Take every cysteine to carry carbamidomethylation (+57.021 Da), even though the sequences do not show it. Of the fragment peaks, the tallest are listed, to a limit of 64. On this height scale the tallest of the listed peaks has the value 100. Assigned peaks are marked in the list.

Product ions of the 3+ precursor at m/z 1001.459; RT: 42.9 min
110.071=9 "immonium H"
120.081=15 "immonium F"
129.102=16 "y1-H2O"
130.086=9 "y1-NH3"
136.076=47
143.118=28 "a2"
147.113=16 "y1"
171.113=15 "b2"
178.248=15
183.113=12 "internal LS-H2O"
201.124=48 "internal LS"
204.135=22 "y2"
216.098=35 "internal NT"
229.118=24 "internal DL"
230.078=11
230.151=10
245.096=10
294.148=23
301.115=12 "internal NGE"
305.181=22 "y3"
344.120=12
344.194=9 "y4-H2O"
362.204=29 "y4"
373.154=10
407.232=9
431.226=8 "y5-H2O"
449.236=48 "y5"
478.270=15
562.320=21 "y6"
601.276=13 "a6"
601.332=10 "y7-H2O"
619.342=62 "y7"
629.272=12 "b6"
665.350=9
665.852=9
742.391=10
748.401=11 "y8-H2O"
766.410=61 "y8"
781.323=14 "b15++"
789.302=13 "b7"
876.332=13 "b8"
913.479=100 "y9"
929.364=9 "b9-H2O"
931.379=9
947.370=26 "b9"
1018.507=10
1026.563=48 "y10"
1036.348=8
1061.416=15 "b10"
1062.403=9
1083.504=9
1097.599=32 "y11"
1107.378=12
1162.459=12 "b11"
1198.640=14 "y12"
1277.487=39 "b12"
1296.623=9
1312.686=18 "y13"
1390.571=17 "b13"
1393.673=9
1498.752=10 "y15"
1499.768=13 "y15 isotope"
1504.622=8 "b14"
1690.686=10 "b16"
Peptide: GIASM[Dioxidation]HCSANTDLNGENTAIFFGLSGTGK
Estimated confidence: good
Modifications: dioxidation on M5; Calculated mass: 3001.3546 Da; Backbone bonds with an ion: 24 of 28; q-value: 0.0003; Neutral mass: 3001.355 Da; Residues the ladder does not order: G1-I2, A3-H6

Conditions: Sample organism: Prevotella intermedia ATCC 25611 = DSM 20706. Sample conditions: strain: ATCC 25611. Peptides were produced with trypsin as the protease. Acquisition was done on Orbitrap Fusion Lumos.